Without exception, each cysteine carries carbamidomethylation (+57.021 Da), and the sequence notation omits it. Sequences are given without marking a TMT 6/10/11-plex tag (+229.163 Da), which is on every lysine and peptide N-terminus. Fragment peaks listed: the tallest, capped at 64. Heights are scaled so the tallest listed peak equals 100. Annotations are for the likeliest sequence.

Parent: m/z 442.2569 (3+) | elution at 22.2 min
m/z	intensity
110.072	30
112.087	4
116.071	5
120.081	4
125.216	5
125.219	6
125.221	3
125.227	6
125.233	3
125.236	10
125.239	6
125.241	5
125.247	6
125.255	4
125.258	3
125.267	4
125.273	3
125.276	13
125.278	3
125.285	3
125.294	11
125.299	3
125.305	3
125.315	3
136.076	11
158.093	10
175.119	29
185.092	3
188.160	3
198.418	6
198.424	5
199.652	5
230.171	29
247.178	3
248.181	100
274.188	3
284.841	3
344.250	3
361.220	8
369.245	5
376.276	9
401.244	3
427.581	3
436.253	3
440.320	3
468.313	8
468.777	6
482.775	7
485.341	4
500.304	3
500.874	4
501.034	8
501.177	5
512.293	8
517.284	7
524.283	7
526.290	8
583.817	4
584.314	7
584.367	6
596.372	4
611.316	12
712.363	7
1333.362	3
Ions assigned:
imm(R-NH3)	112.087
imm(Y)	136.076
y1-NH3	158.093
y1	175.119
cleaved tag	230.171
y2	274.188
y3	361.220
b5++	401.244
parent-H2O+++	436.253
b2-NH3	468.313
b6++	482.775
b2	485.341
b7-H2O++	517.284
y4	524.283
b7++	526.290
b3-NH3	596.372
y5	611.316
y6	712.363
Top hit: RVQTSYSVR
Confidence in the match: 0.99
Mods: only the fixed ones; Calculated monoisotopic mass: 1323.7462 Da; Precursor mass error: +2.0 ppm; Explained intensity: 32%; Cleavages seen: 7 of 8; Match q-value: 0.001; Residues whose order the peaks leave open: R1-V2

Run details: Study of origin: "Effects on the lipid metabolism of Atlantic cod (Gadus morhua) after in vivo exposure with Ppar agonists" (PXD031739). Organism of origin: Gadus morhua. Liver lysed in urea, trypsin digested, TMT 10-plex labelled, high-pH reversed-phase fractionated into 8 fractions, 2-hour nano-LC gradient, Q Exactive HF. Conditions of this sample: material: liver. Proteins were proteolysed with trypsin. Fragmentation was carried out by HCD.